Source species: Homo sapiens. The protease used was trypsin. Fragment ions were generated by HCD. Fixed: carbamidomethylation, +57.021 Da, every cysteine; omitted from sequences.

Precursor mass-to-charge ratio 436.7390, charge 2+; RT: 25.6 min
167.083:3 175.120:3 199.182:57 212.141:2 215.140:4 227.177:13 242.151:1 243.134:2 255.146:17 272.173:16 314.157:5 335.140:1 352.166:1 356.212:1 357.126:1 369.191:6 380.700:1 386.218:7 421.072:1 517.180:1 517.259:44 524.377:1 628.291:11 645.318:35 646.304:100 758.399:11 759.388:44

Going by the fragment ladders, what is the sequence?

Precursor m/z 436.7390, charge 2+, neutral mass 871.463 Da.

y ions in order from the C-terminus, measured from water plus a proton (19.018):
y1 175.120: +156.102 = R
y2 272.173: +97.053 = P
y3 386.218: +114.045 = N
y4 517.259: +131.041 = M
y5 646.304: +129.045 = tentatively E
y6 759.388: +113.084 = L/I
From the end of the y ladder to the whole peptide (MH+): 113.08 = L/I

So far the sequence reads LL[gap 129.045]MNPR, with masses in place of the unread parts. L stands for leucine or isoleucine, which have the same mass.

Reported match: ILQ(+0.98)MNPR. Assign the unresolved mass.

129.045: Q(+0.98), 129.043 by calculation
Total: 871.459 Da calculated, 871.463 Da from the precursor.

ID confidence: 99%
Fragment ions: 646.30 [y5], 199.18 [a2], 759.39 [y6], 517.26 [y4], 255.15 [y2-NH3], 272.17 [y2], 227.18 [b2], 386.22 [y3], 369.19 [y3-NH3], 215.14 [internal-LQ(+0.98)-CO], 175.12 [y1], 243.13 [internal-LQ(+0.98)]